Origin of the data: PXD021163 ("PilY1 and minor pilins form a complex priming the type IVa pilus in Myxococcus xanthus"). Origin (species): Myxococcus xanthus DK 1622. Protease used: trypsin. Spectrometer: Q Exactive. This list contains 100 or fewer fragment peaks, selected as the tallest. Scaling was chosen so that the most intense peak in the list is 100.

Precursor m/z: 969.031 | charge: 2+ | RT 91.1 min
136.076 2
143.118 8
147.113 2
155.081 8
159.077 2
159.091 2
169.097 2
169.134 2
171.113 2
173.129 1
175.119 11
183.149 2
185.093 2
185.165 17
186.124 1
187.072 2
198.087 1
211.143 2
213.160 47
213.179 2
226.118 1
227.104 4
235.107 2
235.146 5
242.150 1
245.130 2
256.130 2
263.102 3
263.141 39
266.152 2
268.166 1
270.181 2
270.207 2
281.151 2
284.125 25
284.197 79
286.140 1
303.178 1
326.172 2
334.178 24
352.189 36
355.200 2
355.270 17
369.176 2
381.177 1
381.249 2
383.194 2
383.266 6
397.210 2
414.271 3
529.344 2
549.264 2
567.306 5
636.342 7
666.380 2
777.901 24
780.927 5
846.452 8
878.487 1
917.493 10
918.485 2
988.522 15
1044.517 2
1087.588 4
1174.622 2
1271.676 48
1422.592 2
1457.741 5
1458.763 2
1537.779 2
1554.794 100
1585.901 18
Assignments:
y1: 175.119
y2: 303.178
y4: 529.344
y7: 846.452
y8: 917.493
y9: 988.522
y10: 1087.588
y11: 1174.622
y12: 1271.676
y12²⁺: 636.342
y14: 1457.741
y15: 1554.794
y15²⁺: 777.901
b2: 213.160
b3: 284.197
b4: 383.266
b7: 666.380
y15-NH3: 1537.779
a2: 185.165
a4: 355.270
VA-CO internal: 143.118
PG internal: 155.081
GE-CO internal: 159.077
VA internal: 171.113
PS internal: 185.093
GE internal: 187.072
EP internal: 227.104
LQ internal: 242.150
AVP internal: 268.166
VAV internal: 270.181
PGE internal: 284.125
PSVA internal: 355.200
PGEP internal: 381.177
VPGE internal: 383.194
Peptide: LVAVPGEPSVAAGMELLQR [secure]
Modifications: none; Formula: C85H145N23O26S; Monoisotopic mass: 1936.0452 Da; Share of listed intensity explained: 71%; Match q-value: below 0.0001; Measured neutral mass: 1936.047 Da; Residues the ladder does not order: L1-V2, G6-E7, G13-E15